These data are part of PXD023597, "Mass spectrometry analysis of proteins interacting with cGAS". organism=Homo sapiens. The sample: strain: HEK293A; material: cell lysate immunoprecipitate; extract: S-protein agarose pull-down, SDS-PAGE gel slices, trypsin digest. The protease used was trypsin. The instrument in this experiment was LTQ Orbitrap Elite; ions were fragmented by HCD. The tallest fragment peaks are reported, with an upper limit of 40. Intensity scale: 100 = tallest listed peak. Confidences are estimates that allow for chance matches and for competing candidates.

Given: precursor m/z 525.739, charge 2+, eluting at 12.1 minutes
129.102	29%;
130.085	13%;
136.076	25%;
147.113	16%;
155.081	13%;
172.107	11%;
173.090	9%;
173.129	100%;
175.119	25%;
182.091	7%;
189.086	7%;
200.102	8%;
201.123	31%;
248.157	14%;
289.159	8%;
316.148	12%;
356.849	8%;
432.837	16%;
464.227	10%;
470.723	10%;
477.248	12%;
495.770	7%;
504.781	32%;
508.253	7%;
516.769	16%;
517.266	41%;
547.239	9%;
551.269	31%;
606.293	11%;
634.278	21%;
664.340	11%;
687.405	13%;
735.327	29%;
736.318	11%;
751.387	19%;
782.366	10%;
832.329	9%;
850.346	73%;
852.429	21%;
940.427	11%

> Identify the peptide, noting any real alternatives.
SLDTSEEGGR
Chance of being right: 0.99

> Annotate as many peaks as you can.
- 173.129: a2
- 850.346: y8
- 201.123: b2
- 735.327: y7
- 175.119: y1
- 634.278: y6
- 316.148: b3
- 547.239: y5
- 832.329: y8-H2O
- 289.159: y3
- 189.086: internal TS

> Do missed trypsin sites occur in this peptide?
Missed sites: 0.

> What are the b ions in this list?
b2 and b3.

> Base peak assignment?
At m/z 173.129: a2, corresponding to the first 2 residues (SL), charge 1+, minus CO.